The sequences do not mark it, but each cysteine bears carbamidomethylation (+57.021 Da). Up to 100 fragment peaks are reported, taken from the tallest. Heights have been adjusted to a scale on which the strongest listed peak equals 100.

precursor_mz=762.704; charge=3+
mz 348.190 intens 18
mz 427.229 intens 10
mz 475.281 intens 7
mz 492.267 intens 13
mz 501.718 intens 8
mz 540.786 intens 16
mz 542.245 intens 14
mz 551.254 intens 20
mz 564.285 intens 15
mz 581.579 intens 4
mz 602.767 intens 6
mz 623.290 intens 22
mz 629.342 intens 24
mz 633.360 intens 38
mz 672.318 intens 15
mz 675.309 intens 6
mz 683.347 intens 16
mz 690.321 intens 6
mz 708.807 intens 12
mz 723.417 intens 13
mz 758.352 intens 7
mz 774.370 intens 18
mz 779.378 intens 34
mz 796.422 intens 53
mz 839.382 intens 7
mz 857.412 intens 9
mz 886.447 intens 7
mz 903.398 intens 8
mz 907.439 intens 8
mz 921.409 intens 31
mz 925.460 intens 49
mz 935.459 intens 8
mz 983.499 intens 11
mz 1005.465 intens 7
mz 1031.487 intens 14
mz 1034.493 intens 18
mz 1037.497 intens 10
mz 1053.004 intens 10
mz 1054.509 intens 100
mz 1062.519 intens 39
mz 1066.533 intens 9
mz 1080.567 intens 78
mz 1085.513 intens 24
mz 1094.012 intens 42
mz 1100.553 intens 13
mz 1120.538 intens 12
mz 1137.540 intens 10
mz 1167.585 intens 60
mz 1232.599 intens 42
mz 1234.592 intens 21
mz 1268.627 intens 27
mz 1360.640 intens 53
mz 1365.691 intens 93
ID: VGGGSSSNKM[Oxidation]PTLEEYGTNLTK [0.90]
Formula: C95H156N26O37S; Cleavage: one end was not made by the enzyme; Order not fixed by the main ion series: G2-K9, G17-T18, N19-K22
Explained peaks: y4 475.28; b12-18(2+) 551.25; y6 633.36; b14-18(2+) 672.32; y12(2+) 683.35; b9 774.37; y7-17 779.38; y7 796.42; b10-64 857.41; b10-18 903.40; y8-18 907.44; b10 921.41; y8 925.46; y9-17 1037.50; y9 1054.51; y21-17(2+) 1085.51; y21(2+) 1094.01; y10 1167.59; b13 1232.60; y11 1268.63; y12 1365.69

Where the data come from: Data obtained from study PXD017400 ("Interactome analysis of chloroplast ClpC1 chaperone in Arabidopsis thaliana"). This sample is of Arabidopsis thaliana origin. Proteins were subjected to digestion with trypsin. The mass spectrometer was Q Exactive.